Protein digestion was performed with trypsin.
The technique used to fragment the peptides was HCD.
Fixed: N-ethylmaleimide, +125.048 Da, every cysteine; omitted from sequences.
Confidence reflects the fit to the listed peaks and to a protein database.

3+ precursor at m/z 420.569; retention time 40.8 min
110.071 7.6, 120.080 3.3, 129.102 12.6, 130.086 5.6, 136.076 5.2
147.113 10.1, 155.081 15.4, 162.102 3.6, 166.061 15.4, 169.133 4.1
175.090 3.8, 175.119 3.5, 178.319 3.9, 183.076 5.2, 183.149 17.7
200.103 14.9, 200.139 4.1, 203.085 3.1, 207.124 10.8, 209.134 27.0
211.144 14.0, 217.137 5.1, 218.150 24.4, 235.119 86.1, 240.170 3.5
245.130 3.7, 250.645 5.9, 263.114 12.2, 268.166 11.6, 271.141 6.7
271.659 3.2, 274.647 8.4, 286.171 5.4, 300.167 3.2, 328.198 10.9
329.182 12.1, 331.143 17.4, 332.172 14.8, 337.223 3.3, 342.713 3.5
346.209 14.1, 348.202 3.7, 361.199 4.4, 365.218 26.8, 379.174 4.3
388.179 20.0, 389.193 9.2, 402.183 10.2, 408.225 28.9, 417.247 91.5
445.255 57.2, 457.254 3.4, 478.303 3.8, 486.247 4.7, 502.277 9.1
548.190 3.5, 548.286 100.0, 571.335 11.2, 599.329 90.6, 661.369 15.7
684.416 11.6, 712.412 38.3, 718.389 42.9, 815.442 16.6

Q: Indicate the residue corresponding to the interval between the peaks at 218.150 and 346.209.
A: The gap amounts to 128.059; the matching residue is glutamine (Q) at residue mass 128.059.

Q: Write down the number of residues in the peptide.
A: Peptide length = 12 residues.

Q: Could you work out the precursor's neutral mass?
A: Evaluating 3 × (m/z − 1.00728) gives 1258.685 Da.

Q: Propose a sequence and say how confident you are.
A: PHPIPGLMAQAK
Chance of being right: 0.99

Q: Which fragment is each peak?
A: y1 (147.113) | y2 (218.150) | y3 (346.209) | y4 (417.247) | y5 (548.286) | y5^2 (274.647) | y6 (661.369) | y7 (718.389) | y8 (815.442) | y8^2 (408.225) | b2 (235.119) | b3 (332.172) | b4 (445.255) | b5^2 (271.659) | b6 (599.329) | b6^2 (300.167) | b7 (712.412) | y1-H2O (129.102) | y1-NH3 (130.086) | y2-H2O (200.139) | y3-H2O (328.198) | y3-NH3 (329.182) | a2 (207.124) | a6 (571.335) | a7 (684.416) | PG internal (155.081) | MA-CO internal (175.090) | PI-CO internal (183.149) | AQ internal (200.103) | MA internal (203.085) | PI internal (211.144) | LM-CO internal (217.137) | LM internal (245.130) | IPG internal (268.166) | AQA internal (271.141) | MAQ internal (331.143) | HPI internal (348.202) | PIPG internal (365.218) | MAQA internal (402.183) | PIPGL internal (478.303) | imm(H) (110.071)

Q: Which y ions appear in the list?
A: y1, y2, y3, y4, y5, y6, y7 and y8.

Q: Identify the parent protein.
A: Glycosyl transferase CAP10 domain-containing protein (AAT19DRAFT_10371, A0A2T0A0K5, Rhodotorula toruloides), residues 249 to 260 (other genes whose proteins hold it: 1).

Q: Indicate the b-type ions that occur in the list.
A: b2, b3, b4, b5, b6 and b7.